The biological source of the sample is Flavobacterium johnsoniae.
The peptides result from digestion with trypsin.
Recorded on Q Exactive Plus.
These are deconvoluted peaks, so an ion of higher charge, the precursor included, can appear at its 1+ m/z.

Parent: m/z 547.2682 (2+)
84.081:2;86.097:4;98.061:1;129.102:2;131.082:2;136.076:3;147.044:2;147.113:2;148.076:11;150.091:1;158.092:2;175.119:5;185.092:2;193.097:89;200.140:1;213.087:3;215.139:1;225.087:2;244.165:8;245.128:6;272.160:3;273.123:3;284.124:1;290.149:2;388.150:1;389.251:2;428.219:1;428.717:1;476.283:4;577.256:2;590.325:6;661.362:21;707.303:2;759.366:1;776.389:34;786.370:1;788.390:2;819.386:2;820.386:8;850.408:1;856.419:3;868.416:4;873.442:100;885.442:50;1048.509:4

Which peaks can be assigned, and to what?
ion	m/z
y1 +R	175.119
y3 +TL	389.251
y4 +S	476.283
y5 +N	590.325
y6 +A	661.362
y7 +D	776.389
y8 +P	873.442
y1-17	158.092
y7-17	759.366
y8-17	856.419
y8-18^2	428.219
a1	193.097
a2	290.149
int PD-28	185.092
int PD	213.087
int TL	215.139
int PDA	284.124
imm(L/I)	86.097
imm(Y)	136.076
y8-18^2 isotope	428.717

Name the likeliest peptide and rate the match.
[Carbamidomethyl]-YPDANSTLR
Estimated confidence: very likely